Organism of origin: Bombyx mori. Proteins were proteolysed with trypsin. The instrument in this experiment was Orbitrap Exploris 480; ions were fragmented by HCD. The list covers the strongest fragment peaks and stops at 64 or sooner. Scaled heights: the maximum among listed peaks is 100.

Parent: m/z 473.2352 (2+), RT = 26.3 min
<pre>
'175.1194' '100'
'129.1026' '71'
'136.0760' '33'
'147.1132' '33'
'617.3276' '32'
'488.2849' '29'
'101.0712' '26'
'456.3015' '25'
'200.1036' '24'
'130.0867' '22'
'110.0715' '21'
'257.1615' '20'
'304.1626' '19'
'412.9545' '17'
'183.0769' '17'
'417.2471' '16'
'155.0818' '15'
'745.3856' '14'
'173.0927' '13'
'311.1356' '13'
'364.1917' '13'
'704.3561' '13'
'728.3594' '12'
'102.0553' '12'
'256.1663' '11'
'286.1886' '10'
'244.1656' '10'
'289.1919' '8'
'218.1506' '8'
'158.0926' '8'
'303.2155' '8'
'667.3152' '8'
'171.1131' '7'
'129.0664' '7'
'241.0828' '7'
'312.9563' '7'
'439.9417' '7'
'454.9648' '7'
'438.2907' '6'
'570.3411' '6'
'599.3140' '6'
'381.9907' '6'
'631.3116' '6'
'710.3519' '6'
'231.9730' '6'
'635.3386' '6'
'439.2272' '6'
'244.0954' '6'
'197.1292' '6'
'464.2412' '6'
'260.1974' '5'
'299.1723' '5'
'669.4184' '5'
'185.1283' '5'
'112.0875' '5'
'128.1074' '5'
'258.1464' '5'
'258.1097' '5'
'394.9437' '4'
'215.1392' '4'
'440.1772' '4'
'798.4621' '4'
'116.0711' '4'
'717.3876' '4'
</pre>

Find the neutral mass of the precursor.
A neutral mass of 944.456 Da follows from (m/z − 1.00728) × 2.

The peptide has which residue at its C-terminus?
Arginine, i.e. R.

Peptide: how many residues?
8 residues.

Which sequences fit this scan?
EAQEAIER
Estimated probability: 99%
Next best: -

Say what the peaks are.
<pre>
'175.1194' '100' y1
'129.1026' '71' ?
'136.0760' '33' ?
'147.1132' '33' ?
'617.3276' '32' y5
'488.2849' '29' y4
'101.0712' '26' imm Q
'456.3015' '25' ?
'200.1036' '24' ?
'130.0867' '22' ?
'110.0715' '21' ?
'257.1615' '20' ?
'304.1626' '19' y2
'412.9545' '17' ?
'183.0769' '17' b2-H2O
'417.2471' '16' y3
'155.0818' '15' ?
'745.3856' '14' y6
'173.0927' '13' a2
'311.1356' '13' b3-H2O
'364.1917' '13' y6-H2O^2+
'704.3561' '13' ?
'728.3594' '12' y6-NH3
'102.0553' '12' a1
'256.1663' '11' ?
'286.1886' '10' ?
'244.1656' '10' ?
'289.1919' '8' ?
'218.1506' '8' ?
'158.0926' '8' y1-NH3
'303.2155' '8' ?
'667.3152' '8' ?
'171.1131' '7' ?
'129.0664' '7' ?
'241.0828' '7' ?
'312.9563' '7' ?
'439.9417' '7' ?
'454.9648' '7' ?
'438.2907' '6' ?
'570.3411' '6' ?
'599.3140' '6' y5-H2O
'381.9907' '6' ?
'631.3116' '6' ?
'710.3519' '6' ?
'231.9730' '6' ?
'635.3386' '6' ?
'439.2272' '6' ?
'244.0954' '6' ?
'197.1292' '6' ?
'464.2412' '6' ?
'260.1974' '5' ?
'299.1723' '5' ?
'669.4184' '5' ?
'185.1283' '5' ?
'112.0875' '5' imm R-NH3
'128.1074' '5' ?
'258.1464' '5' ?
'258.1097' '5' ?
'394.9437' '4' ?
'215.1392' '4' ?
'440.1772' '4' b4-H2O
'798.4621' '4' ?
'116.0711' '4' ?
'717.3876' '4' ?
</pre>

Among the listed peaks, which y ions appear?
y1, y2, y3, y4, y5 and y6.

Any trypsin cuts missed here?
It has none.